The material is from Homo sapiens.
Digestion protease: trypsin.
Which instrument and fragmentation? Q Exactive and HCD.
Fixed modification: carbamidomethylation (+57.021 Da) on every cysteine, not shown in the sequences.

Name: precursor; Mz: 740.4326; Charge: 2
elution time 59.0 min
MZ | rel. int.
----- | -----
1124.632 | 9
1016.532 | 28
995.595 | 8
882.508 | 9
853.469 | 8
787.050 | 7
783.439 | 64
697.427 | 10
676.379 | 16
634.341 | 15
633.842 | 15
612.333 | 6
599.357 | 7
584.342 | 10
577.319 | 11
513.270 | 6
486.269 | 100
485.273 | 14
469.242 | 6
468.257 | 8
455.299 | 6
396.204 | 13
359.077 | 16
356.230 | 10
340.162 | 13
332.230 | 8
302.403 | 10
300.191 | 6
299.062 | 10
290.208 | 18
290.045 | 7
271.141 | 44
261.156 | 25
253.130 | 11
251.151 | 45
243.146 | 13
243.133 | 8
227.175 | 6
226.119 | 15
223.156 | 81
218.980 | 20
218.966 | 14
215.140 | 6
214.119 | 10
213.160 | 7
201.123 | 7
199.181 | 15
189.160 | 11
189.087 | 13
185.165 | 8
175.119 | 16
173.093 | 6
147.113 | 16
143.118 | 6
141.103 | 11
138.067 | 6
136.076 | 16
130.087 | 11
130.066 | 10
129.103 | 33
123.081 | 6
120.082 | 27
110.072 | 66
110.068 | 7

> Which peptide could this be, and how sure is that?
- LK[GG]ELVPSIPQNK: 0.98

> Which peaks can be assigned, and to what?
129.103 y1-H2O, 130.087 y1-NH3, 147.113 y1, 243.146 y2-H2O, 261.156 y2, 340.162 internal PQN, 356.230 b2, 468.257 y4-H2O, 469.242 y4-NH3, 485.273 b3, 486.269 y4, 584.342 internal K[GG]ELV, 599.357 y5, 697.427 b5, 783.439 y7, 882.508 y8, 995.595 y9, 1124.632 y10

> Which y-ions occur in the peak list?
y1, y2, y4, y5, y7, y8, y9 and y10.